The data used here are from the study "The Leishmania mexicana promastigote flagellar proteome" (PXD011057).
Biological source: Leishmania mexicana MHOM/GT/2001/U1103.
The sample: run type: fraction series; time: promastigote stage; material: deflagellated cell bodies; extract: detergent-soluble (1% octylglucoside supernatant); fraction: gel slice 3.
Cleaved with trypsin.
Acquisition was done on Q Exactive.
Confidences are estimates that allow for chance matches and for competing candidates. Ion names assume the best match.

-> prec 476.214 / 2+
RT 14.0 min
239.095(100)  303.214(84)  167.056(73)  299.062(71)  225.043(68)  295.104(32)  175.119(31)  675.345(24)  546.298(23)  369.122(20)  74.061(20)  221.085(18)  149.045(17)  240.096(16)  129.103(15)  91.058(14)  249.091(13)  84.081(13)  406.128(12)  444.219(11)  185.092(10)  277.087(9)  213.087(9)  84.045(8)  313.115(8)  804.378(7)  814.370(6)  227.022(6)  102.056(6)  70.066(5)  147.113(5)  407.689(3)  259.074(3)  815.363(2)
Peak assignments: {"y1": 175.119, "y2": 303.214, "y5": 546.298, "y6": 675.345, "y7": 804.378, "b2": 277.087, "b3": 406.128, "b2-CH4SO": 213.087, "b2-H2O": 259.074, "a2": 249.091, "immonium E-H2O": 84.045, "immonium K-NH3": 84.081, "immonium E": 102.056}
First choice: M(+15.99)EEAGDKR 99%
Elemental formula: C36H62N12O16S | Monoisotopic mass: 950.4127 Da | Explained intensity: 32% | From protein: Elongation factor 2 (LMXM_36_0180, E9ASD6) | Location: 48-55 | Precursor neutral mass: 950.413 Da